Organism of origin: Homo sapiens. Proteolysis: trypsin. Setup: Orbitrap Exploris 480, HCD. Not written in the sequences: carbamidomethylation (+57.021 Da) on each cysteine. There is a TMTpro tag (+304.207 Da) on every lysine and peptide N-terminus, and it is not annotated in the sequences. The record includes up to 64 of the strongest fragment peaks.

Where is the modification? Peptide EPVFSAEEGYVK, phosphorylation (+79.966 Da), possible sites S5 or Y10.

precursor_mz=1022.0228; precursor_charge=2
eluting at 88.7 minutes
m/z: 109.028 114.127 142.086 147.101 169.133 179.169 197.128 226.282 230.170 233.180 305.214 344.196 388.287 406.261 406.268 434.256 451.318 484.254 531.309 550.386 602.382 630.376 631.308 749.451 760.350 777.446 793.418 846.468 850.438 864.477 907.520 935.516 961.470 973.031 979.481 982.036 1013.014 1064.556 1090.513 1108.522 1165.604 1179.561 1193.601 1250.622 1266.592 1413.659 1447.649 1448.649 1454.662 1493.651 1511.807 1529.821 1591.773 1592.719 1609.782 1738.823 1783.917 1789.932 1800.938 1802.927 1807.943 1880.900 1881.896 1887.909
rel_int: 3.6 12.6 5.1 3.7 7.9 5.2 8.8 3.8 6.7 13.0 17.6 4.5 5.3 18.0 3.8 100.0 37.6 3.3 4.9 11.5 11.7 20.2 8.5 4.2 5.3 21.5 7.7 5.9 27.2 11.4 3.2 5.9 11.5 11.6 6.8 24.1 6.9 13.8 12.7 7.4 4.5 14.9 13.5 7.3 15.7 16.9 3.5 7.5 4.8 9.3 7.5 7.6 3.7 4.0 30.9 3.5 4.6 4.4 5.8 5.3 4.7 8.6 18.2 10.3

The modification is on Y10: EPVFSAEEGY[Phospho]VK. When tested against y4 at 850.438, b7 at 1064.556 and y7 at 1179.561, the placement at Y10 holds and the placement at S5 does not.

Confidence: confident
Peak annotations:
y1: 451.32
y2: 550.39
y3: 793.42
y4: 850.44
y5: 979.48
y6: 1108.52
y7: 1179.56
y8: 1266.59
y9: 1413.66
y11: 1609.78
b1: 434.26
b2: 531.31
b3: 630.38
b4: 777.45
b5: 864.48
b6: 935.52
b7: 1064.56
b8: 1193.60
b9: 1250.62
b10: 1493.65
b11: 1592.72
y5-H2O: 961.47
y6-H2O: 1090.51
y11-H2O: 1591.77
b5-H2O: 846.47
a1: 406.26
a3: 602.38
a4: 749.45
a6: 907.52
a8: 1165.60
precursor-H3PO4²⁺: 973.03
precursor-H2O²⁺: 1013.01
int(PV-CO): 169.13
int(PV): 197.13
int(PVF): 344.20
int(PVFSAE): 631.31
whole tag: 305.21